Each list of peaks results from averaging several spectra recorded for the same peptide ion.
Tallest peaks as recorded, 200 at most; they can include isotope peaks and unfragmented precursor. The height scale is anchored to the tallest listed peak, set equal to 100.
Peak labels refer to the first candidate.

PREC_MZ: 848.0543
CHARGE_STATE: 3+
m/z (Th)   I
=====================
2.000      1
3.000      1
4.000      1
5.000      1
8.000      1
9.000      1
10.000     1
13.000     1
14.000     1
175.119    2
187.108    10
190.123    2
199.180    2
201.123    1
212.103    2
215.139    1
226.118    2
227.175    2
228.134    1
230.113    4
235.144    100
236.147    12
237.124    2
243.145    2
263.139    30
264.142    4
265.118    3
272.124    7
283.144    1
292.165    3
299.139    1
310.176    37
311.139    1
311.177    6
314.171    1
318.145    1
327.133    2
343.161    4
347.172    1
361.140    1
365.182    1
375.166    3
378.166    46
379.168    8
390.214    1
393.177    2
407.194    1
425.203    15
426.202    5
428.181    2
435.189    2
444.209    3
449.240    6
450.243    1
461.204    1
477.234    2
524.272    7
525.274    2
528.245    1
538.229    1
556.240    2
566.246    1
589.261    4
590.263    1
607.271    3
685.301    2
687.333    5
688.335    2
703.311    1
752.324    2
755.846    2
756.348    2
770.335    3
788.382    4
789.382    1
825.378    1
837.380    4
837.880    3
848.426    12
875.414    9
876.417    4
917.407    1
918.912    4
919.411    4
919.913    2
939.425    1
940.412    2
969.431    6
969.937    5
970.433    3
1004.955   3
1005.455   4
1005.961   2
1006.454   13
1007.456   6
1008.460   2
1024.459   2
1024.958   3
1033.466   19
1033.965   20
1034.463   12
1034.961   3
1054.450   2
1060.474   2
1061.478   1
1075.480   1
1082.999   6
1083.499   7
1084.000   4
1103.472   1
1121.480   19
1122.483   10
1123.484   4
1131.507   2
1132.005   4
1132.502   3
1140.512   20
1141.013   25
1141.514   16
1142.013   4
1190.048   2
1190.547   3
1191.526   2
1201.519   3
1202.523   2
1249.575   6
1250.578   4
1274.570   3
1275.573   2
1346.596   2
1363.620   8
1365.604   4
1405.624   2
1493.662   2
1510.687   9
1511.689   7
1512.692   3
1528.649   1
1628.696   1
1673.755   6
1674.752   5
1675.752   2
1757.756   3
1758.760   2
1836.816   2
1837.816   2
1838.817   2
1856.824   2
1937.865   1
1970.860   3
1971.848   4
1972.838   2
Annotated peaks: 310.18 = y2; 425.20 = y3; 524.27 = y4; 687.33 = y5; 788.38 = y6; 875.41 = y7; 1006.45 = y8; 1121.48 = y9; 1249.58 = y10; 1363.62 = y11; 1510.69 = y12; 755.85 = y12^2; 1673.76 = y13; 837.38 = y13^2; 1836.82 = y14; 918.91 = y14^2; 1937.87 = y15; 969.43 = y15^2; 1004.96 = y16^2; 1033.47 = y17^2; 1083.00 = y18^2; 1140.51 = y19^2; 1190.05 = y20^2; 263.14 = b2; 378.17 = b3; 477.23 = b4; 292.17 = y2-H2O; 407.19 = y3-H2O; 1103.47 = y9-H2O; 1346.60 = y11-NH3; 1493.66 = y12-NH3; 1024.46 = y17-H2O^2; 1131.51 = y19-H2O^2; 1132.01 = y19-NH3^2; 235.14 = a2; 449.24 = a4; 212.10 = internal GAT-H2O; 228.13 = internal VGA; 230.11 = internal GAT; 237.12 = internal TY-CO; 243.15 = internal NK; 265.12 = internal TY; 272.12 = internal DVG; 283.14 = internal YF-CO; 299.14 = internal YY-CO; 311.14 = internal YF; 314.17 = internal VDV; 327.13 = internal YY; 343.16 = internal DVGA; 375.17 = internal KN[Deamidated]M; 390.21 = internal FNK; 393.18 = internal GATY; 428.18 = internal TYY; 236.15 = a2 iso1; 264.14 = b2 iso1; 311.18 = y2 iso1; 379.17 = b3 iso1; 426.20 = y3 iso1; 450.24 = a4 iso1; 525.27 = y4 iso1; 688.34 = y5 iso1; 756.35 = y12^2 iso1; 789.38 = y6 iso1; 837.88 = y13^2 iso1; 876.42 = y7 iso1; 919.41 = y14^2 iso1; 919.91 = y14^2 iso2; 969.94 = y15^2 iso1; 970.43 = y15^2 iso2; 1005.46 = y16^2 iso1; 1005.96 = y16^2 iso2; 1007.46 = y8 iso1; 1008.46 = y8 iso2; 1024.96 = y17-H2O^2 iso1; 1033.97 = y17^2 iso1; 1034.46 = y17^2 iso2; 1034.96 = y17^2 iso3; 1083.50 = y18^2 iso1; 1084.00 = y18^2 iso2; 1122.48 = y9 iso1; 1123.48 = y9 iso2; 1132.50 = y19-NH3^2 iso1; 1141.01 = y19^2 iso1; 1141.51 = y19^2 iso2; 1142.01 = y19^2 iso3; 1190.55 = y20^2 iso1; 1250.58 = y10 iso1; 1511.69 = y12 iso1; 1512.69 = y12 iso2; 1674.75 = y13 iso1; 1675.75 = y13 iso2; 1837.82 = y14 iso1; 1838.82 = y14 iso2
Suggested sequence: YVDVGATYYFNKN[Deamidated]MSTYVDYK (prob. 99%)
Calculated mass: 2541.1410 Da
Matched intensity: 85%
Bond coverage: 19 of 20
Protein's organism: Escherichia coli
Order not fixed by the main ion series: Y20-K21

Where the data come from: organism=Escherichia coli. Fragmentation used: HCD.